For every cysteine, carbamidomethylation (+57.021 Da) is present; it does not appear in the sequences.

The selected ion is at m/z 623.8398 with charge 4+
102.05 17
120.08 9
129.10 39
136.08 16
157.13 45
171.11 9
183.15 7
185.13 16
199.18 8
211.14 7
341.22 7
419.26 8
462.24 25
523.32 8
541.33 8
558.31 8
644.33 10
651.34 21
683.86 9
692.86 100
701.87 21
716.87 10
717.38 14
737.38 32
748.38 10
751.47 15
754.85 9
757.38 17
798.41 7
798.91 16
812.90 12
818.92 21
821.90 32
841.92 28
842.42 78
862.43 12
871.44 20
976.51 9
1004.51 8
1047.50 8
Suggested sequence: LGVAVTPLVEEPGDTQRPVDKSGK
Assignment confidence: 0.90
Formula: C108H182N30O37
Calculated mass: 2491.3282 Da
Intensity explained: 54%
Bonds covered: 10 of 23
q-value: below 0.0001
Observed mass: 2491.330 Da
Order not fixed by the main ion series: L1-G2, V3-A4, V5-T6, P7-L8, G13-D14, T15-D20, K21-K24
Assigned peaks: 102.05 -> immonium E | 129.10 -> y1-H2O | 171.11 -> b2 | 183.15 -> internal PL-CO | 211.14 -> internal PL | 341.22 -> b4 | 419.26 -> y4 | 462.24 -> y13^3+ | 523.32 -> b6-H2O | 541.33 -> b6 | 558.31 -> y10^2+ | 644.33 -> y12^2+ | 651.34 -> y18^3+ | 683.86 -> y13-H2O^2+ | 692.86 -> y13^2+ | 748.38 -> y14-H2O^2+ | 751.47 -> b8 | 757.38 -> y14^2+ | 812.90 -> y15-H2O^2+ | 821.90 -> y15^2+ | 862.43 -> y16-H2O^2+ | 871.44 -> y16^2+ | 976.51 -> y18^2+

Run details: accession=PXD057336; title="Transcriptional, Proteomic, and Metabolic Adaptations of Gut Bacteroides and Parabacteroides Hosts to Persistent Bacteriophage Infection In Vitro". For digestion, trypsin was used. Spectra were acquired by HCD fragmentation; the instrument was Orbitrap Exploris 480.